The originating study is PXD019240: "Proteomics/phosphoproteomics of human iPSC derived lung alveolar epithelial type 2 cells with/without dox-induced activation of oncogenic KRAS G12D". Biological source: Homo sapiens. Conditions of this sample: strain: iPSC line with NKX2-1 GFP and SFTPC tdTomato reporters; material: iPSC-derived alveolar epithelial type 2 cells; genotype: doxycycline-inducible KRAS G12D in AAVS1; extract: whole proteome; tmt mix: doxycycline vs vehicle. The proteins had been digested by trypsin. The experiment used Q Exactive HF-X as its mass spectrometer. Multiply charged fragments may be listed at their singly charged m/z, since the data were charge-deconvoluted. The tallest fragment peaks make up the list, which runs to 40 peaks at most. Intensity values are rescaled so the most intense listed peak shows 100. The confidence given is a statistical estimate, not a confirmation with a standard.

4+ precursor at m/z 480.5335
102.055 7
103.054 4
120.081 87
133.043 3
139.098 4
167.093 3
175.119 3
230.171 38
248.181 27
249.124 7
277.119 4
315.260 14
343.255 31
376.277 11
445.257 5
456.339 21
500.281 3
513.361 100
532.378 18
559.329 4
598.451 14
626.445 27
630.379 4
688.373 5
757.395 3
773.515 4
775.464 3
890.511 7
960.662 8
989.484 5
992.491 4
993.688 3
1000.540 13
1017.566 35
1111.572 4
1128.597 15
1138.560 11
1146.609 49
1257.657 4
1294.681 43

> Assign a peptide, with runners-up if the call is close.
[+229.1629]-LLGIFEQNQDRK[+229.1629] - confident, 99%

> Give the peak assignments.
imm E (102.055), imm F (120.081), intact tag (230.171), internal FE-CO (249.124), internal FE (277.119), a1 (315.260), b1 (343.255), y1 (376.277), y5 2+ (445.257), b2 (456.339), y6-H2O 2+ (500.281), b3 (513.361), y2 (532.378), a4 (598.451), b4 (626.445), y3-NH3 (630.379), b5 (773.515), y4 (775.464), y6-NH3 (1000.540), y6 (1017.566), y7-H2O (1128.597), y7 (1146.609)